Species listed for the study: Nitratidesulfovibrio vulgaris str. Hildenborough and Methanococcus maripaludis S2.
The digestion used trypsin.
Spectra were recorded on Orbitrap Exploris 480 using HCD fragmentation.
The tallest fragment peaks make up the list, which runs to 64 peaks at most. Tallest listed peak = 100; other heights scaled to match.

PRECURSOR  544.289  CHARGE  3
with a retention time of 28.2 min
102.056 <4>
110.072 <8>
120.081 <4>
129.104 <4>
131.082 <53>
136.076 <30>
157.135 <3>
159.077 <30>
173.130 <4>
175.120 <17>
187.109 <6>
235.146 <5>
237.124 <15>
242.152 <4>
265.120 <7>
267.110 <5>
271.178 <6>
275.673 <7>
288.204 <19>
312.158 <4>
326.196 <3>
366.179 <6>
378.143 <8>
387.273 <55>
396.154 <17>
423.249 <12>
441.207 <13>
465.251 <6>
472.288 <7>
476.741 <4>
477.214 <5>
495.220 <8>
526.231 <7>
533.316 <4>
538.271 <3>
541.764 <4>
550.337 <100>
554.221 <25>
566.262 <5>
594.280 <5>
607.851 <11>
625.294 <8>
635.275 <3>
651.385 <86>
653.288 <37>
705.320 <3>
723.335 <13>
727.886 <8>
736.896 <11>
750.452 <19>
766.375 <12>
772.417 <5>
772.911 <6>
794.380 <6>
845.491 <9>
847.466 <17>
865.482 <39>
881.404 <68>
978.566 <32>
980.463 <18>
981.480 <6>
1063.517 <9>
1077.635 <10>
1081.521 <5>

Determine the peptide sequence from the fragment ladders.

The precursor m/z of 544.289 at charge 3+ translates to a neutral mass of 1629.845 Da.

y ladder as read from the C-terminus, with water plus a proton (19.018) as the base:
y1 175.120: +156.102 = R
y2 288.204: +113.084 = L/I
y3 387.273: +99.069 = V
y4 550.337: +163.064 = Y
y5 651.385: +101.048 = T
y6 750.452: +99.067 = V
y7 865.482: +115.030 = D
y8 978.566: +113.084 = L/I
y9 1077.635: +99.069 = V
From the end of the y ladder to the whole peptide (MH+): 553.22 = an unassigned stretch

b series, reading in from the N-terminus, initial value a proton (1.007):
b2 159.077: +158.070 = a gap (could be A + S, or G + T, in either order)
b 554.221: +395.144 = an unassigned stretch
b 653.288: +99.067 = V
b 766.375: +113.087 = L/I
b 881.404: +115.029 = D
b 980.463: +99.059 = V
b 1081.521: +101.058 = T

Combined: <gap 158.070><gap 395.144>VLDVTYVLR. These steps give only the mass of each gap. Any L could be I.

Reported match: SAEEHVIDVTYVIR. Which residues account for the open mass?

Gap 158.070 -> SA (158.069)
Gap 395.144 -> EEH (395.144)
The whole peptide comes to 1629.836 Da, against 1629.845 measured.

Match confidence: 99%
Fragment matches:
102.056,imm E
110.072,imm H
131.082,a2
136.076,imm Y
159.077,b2
175.120,y1
237.124,int. TY-CO
265.120,int. TY
267.110,int. EH
271.178,y2-NH3
275.673,y4++
288.204,y2
326.196,y5++
366.179,int. EHV
378.143,int. EEH-H2O
387.273,y3
396.154,int. EEH
441.207,b8++
465.251,int. HVID
495.220,int. EEHV
526.231,a5
533.316,y4-NH3
550.337,y4
554.221,b5
607.851,y10++
625.294,a6
635.275,b6-H2O
651.385,y5
653.288,b6
727.886,y12-H2O++
736.896,y12++
750.452,y6
766.375,b7
772.417,y13++
847.466,y7-H2O
865.482,y7
881.404,b8
978.566,y8
980.463,b9
1063.517,b10-H2O
1077.635,y9
1081.521,b10